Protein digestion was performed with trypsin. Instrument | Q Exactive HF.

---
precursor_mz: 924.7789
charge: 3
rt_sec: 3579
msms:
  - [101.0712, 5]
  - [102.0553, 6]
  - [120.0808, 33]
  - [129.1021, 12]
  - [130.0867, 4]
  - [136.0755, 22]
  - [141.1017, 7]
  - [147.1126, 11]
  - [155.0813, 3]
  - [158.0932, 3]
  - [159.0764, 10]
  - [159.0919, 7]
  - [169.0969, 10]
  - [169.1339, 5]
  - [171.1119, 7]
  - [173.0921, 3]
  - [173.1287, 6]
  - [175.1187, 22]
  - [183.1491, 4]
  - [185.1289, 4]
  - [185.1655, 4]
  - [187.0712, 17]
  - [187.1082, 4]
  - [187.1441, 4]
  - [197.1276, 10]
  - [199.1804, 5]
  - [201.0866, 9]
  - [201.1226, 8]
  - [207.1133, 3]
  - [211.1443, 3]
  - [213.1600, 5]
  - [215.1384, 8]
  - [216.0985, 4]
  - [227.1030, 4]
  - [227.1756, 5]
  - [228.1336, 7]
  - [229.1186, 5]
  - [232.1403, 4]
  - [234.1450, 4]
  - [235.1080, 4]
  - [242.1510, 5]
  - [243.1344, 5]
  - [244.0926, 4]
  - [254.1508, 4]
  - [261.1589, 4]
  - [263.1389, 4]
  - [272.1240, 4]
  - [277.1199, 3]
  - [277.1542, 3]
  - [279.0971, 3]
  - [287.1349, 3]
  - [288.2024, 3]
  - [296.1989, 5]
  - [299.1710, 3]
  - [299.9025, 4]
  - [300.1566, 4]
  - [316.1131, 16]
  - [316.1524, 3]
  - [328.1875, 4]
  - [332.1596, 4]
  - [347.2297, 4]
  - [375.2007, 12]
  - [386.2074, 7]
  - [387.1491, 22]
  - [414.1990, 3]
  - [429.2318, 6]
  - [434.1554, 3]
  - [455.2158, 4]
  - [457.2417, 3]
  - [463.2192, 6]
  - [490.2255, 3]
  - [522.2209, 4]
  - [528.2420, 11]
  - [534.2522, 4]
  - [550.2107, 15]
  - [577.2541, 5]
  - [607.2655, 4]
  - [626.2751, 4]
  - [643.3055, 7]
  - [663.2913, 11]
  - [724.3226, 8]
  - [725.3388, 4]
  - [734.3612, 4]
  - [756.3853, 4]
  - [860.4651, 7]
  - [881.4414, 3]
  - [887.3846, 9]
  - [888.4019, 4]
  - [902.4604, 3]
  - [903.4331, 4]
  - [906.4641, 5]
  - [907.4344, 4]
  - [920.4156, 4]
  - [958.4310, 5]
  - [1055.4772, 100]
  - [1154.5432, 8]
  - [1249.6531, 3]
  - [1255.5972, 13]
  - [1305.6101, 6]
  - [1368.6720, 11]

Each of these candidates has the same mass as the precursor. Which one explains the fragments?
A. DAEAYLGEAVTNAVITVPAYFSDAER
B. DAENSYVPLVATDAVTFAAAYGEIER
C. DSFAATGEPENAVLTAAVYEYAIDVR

DAEAYLGEAVTNAVITVPAYFSDAER, candidate A. The b and y ion matches total 18 for A, 3 for B and 1 for C.

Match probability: 99%
Annotation: 175.1187 y1 | 375.2007 y3 | 490.2255 y4 | 577.2541 y5 | 724.3226 y6 | 887.3846 y7 | 958.4310 y8 | 1055.4772 y9 | 528.2420 y9++ | 1154.5432 y10 | 1255.5972 y11 | 1368.6720 y12 | 187.0712 b2 | 316.1131 b3 | 387.1491 b4 | 550.2107 b5 | 663.2913 b6 | 1305.6101 b13 | 158.0932 y1-NH3 | 287.1349 y2-NH3 | 159.0764 a2 | 522.2209 a5 | 141.1017 internal-PA-CO | 169.0969 internal-PA | 169.1339 internal-VP-CO | 171.1119 internal-LG | 173.0921 internal-AE-CO | 173.1287 internal-VT-CO | 185.1655 internal-VI-CO | 187.1441 internal-IT-CO | 197.1276 internal-VP | 201.0866 internal-AE | 201.1226 internal-VT | 207.1133 internal-AY-CO | 213.1600 internal-VI | 215.1384 internal-IT | 216.0985 internal-TN | 235.1080 internal-AY | 272.1240 internal-AEA | 277.1542 internal-YL | 300.1566 internal-LGE | 332.1596 internal-PAY | 463.2192 internal-YLGE | 102.0553 imm E | 120.0808 imm F | 136.0755 imm Y